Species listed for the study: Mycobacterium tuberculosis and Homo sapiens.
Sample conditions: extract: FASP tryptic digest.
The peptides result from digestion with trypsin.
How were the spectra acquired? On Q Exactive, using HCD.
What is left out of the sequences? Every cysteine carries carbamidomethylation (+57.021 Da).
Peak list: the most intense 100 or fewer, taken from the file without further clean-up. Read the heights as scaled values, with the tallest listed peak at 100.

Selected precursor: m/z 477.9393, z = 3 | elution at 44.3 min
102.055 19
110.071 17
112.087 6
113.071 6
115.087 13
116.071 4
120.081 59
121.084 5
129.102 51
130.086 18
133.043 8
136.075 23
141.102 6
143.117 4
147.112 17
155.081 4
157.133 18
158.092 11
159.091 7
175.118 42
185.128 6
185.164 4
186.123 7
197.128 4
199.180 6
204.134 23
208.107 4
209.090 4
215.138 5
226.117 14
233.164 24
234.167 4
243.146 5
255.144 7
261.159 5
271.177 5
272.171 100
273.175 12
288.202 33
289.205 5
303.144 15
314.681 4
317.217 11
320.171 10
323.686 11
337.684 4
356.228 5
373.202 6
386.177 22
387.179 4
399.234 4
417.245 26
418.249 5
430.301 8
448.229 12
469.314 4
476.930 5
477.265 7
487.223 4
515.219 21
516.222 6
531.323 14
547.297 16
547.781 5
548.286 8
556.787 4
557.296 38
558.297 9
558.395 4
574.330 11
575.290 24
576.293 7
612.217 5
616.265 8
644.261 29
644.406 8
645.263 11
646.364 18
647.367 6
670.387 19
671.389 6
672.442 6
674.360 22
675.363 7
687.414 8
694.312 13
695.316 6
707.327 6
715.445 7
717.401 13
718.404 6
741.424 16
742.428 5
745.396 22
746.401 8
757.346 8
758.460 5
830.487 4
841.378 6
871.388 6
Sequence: YRPGTVALR[Deamidated]EIR
How sure: probable
Alternative assignments: none in contention
Mods: citrullination on R9; Monoisotopic mass: 1430.7994 Da; Precursor mass error: -2.3 ppm; Matched intensity: 34%; Backbone bonds with an ion: 8 of 11
Ion assignments: E immonium (102.055) | R-NH3 immonium (112.087) | Y immonium (136.075) | y1-NH3 (158.092) | y1 (175.118) | y2-NH3 (271.177) | y2 (288.202) | y2 isotope (289.205) | b2-NH3 (303.144) | b2 (320.171) | b6++ (337.684) | b7++ (373.202) | y3-H2O (399.234) | y3 (417.245) | y3 isotope (418.249) | a5 (547.297) | y4 (574.330) | b5 (575.290) | b5 isotope (576.293) | a6 (646.364) | a6 isotope (647.367) | y5-NH3 (670.387) | y5-NH3 isotope (671.389) | b6 (674.360) | b6 isotope (675.363) | y5 (687.414) | a7 (717.401) | a7 isotope (718.404) | y6-NH3 (741.424) | y6-NH3 isotope (742.428) | b7 (745.396) | b7 isotope (746.401)